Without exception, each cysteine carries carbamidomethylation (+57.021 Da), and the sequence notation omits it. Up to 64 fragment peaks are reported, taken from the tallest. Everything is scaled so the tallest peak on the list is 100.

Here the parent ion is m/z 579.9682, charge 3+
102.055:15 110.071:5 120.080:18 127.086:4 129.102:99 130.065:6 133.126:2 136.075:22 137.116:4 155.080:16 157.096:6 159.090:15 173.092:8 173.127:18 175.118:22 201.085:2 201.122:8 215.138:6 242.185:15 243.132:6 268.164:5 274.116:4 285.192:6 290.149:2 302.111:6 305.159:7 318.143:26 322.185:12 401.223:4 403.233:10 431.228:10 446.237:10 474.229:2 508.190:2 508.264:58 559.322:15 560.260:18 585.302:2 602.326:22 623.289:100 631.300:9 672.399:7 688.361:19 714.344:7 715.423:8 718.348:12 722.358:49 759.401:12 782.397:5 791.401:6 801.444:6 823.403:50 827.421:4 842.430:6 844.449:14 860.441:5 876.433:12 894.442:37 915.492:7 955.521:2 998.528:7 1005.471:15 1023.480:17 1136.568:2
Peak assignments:
  175.12 y1 +R
  322.19 y2 +F
  508.26 y3 +W
  623.29 y4 +D
  722.36 y5 +V
  823.40 y6 +T
  894.44 y7 +A
  1023.48 y8 +E
  1136.57 y9 +L
  791.40 y13(2+)
  157.10 b1 +[Carbamyl]-L
  285.19 b2 +K
  602.33 b5 +PGY
  844.45 b7 +LE
  915.49 b8 +A
  782.40 b13(2+)
  305.16 y2-17
  876.43 y7-18
  1005.47 y8-18
  718.35 y12-18(2+)
  268.16 b2-17
  585.30 b5-17
  827.42 b7-17
  998.53 b9-18
  129.10 a1
  127.09 internal PG-28
  155.08 internal PG
  173.09 internal AT
  173.13 internal TV-28
  201.09 internal EA
  201.12 internal TV
  215.14 internal LE-28
  243.13 internal LE
  274.12 internal DW-28
  302.11 internal DW
  318.14 internal PGY
  431.23 internal PGYL
  446.24 internal KPGY
  631.30 internal PGYLEA
  102.06 imm(E)
  120.08 imm(F)
  136.08 imm(Y)
  159.09 imm(W)
Likeliest peptide: [Carbamyl]-LKPGYLEATVDWFR
Match confidence: firm, 99%
Lower-ranked matches: -
Modifications: carbamylation on the N-terminus; Theoretical neutral mass: 1736.8886 Da; Bond coverage: 11 of 13; Source protein: Inorganic pyrophosphatase (PPA1, Q15181); Position in protein: 178-191; Neutral mass: 1736.883 Da; Order taken from the database: P3-Y5

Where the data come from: The sample under study is from Homo sapiens. The sample: extract: whole proteome; method: triplex SILAC (light/medium/heavy), basic reversed-phase fractionation, Q Exactive; silac mix: light lenalidomide 1 uM, medium lenalidomide 10 uM, heavy DMSO; fraction: 22. Enzymatic digestion was performed using trypsin. The method of fragmentation was HCD.